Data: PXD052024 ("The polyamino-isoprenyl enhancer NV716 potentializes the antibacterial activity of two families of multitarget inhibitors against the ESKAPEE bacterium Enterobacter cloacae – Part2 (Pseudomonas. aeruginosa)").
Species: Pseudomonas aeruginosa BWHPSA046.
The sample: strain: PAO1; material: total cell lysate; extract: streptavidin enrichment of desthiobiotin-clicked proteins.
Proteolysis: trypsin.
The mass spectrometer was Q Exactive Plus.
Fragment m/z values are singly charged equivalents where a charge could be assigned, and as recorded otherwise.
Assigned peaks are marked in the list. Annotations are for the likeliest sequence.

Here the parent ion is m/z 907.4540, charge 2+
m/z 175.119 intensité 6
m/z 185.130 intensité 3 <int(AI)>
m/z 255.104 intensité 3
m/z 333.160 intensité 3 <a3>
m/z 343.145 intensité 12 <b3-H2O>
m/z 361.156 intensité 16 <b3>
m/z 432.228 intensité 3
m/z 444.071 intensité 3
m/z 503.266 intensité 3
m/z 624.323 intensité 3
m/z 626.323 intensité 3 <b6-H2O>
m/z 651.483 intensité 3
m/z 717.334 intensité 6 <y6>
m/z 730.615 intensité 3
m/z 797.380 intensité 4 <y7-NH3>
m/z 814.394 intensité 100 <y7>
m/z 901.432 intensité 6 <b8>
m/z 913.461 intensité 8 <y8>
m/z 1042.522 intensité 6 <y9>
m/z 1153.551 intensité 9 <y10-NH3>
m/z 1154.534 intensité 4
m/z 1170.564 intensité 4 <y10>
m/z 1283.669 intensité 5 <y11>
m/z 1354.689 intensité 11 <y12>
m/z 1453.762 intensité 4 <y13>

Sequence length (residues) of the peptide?
It contains 16 residues.

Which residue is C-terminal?
That is lysine (K).

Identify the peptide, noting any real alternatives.
C(+57.02)SIVAIQEVPPEETNK [0.99]

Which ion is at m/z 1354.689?
It is y12 at m/z 1354.689: the last 12 residues (AIQEVPPEETNK), charge 1+.

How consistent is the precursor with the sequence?
m/z (calc) = 907.4537; error = +0.4 ppm.

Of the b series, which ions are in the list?
b3 and b8.